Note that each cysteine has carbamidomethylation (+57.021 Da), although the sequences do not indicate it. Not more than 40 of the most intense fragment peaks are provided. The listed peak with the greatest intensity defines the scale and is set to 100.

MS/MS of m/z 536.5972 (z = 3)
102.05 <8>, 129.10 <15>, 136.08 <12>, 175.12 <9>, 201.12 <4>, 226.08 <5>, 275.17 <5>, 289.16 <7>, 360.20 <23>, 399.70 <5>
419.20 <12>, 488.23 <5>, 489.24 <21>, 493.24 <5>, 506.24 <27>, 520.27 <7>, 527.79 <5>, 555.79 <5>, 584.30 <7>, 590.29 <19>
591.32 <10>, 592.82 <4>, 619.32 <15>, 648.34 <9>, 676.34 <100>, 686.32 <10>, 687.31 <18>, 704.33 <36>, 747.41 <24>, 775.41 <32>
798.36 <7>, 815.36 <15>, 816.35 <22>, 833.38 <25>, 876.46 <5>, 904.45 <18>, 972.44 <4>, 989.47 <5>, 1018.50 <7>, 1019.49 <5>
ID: RFDSIGVENTEANR (99%)
Modified residues: none; Elemental formula: C66H106N22O25; Calculated mass: 1606.7699 Da; Precursor error: -0.1 ppm
Explained peaks:
102.05 <8> <immonium E>, 129.10 <15> <unknown>, 136.08 <12> <unknown>, 175.12 <9> <y(1)+>, 201.12 <4> <int. SI>, 226.08 <5> <unknown>, 275.17 <5> <unknown>, 289.16 <7> <y(2)+>, 360.20 <23> <y(3)+>, 399.70 <5> <unknown>
419.20 <12> <b(3)+>, 488.23 <5> <b(4)-H2O+>, 489.24 <21> <y(4)+>, 493.24 <5> <unknown>, 506.24 <27> <b(4)+>, 520.27 <7> <unknown>, 527.79 <5> <unknown>, 555.79 <5> <unknown>, 584.30 <7> <unknown>, 590.29 <19> <y(5)+>
591.32 <10> <unknown>, 592.82 <4> <unknown>, 619.32 <15> <b(5)+>, 648.34 <9> <unknown>, 676.34 <100> <b(6)+>, 686.32 <10> <y(6)-H2O+>, 687.31 <18> <y(6)-NH3+>, 704.33 <36> <y(6)+>, 747.41 <24> <a(7)+>, 775.41 <32> <b(7)+>
798.36 <7> <unknown>, 815.36 <15> <y(7)-H2O+>, 816.35 <22> <y(7)-NH3+>, 833.38 <25> <y(7)+>, 876.46 <5> <a(8)+>, 904.45 <18> <b(8)+>, 972.44 <4> <y(9)-NH3+>, 989.47 <5> <y(9)+>, 1018.50 <7> <b(9)+>, 1019.49 <5> <unknown>

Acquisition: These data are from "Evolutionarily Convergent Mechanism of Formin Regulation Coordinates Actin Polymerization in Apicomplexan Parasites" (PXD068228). The sample analysed here came from Toxoplasma gondii ME49. Proteolytic enzyme: trypsin. Note that the instrument was Orbitrap Eclipse.